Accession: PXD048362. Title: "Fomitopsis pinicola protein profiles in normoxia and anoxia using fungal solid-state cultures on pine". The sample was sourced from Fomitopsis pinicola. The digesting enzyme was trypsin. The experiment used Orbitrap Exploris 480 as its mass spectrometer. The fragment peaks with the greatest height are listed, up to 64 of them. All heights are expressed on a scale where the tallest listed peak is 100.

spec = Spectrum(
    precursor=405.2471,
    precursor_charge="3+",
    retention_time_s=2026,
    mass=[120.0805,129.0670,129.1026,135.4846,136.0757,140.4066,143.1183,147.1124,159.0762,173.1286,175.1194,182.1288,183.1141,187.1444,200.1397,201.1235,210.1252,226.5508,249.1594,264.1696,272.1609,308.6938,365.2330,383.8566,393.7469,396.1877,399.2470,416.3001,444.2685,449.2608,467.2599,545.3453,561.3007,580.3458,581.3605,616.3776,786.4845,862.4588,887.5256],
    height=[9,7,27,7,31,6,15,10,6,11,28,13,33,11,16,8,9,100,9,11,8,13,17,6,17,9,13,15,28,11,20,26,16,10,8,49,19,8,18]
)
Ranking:
- QVVTGLAELKR - 0.99
Modifications: none
Formula: C53H96N16O16
Calculated monoisotopic mass: 1212.7190 Da
Neutral mass: 1212.719 Da
Order not fixed by the main ion series: Q1-V3, L9-K10
Peaks accounted for: internal-TG = 159.0762 | internal-VT-CO = 173.1286 | y1 = 175.1194 | internal-VT-H2O = 183.1141 | a2 = 200.1397 | internal-VT = 201.1235 | b2-H2O = 210.1252 | y4-H2O 2+ = 264.1696 | internal-TGL = 272.1609 | y5 2+ = 308.6938 | y6 2+ = 365.2330 | y7 2+ = 393.7469 | p-H2O 3+ = 399.2470 | y3 = 416.3001 | y8 2+ = 444.2685 | b5-H2O = 467.2599 | y4 = 545.3453 | b6-H2O = 580.3458 | y5 = 616.3776 | y7 = 786.4845 | y8 = 887.5256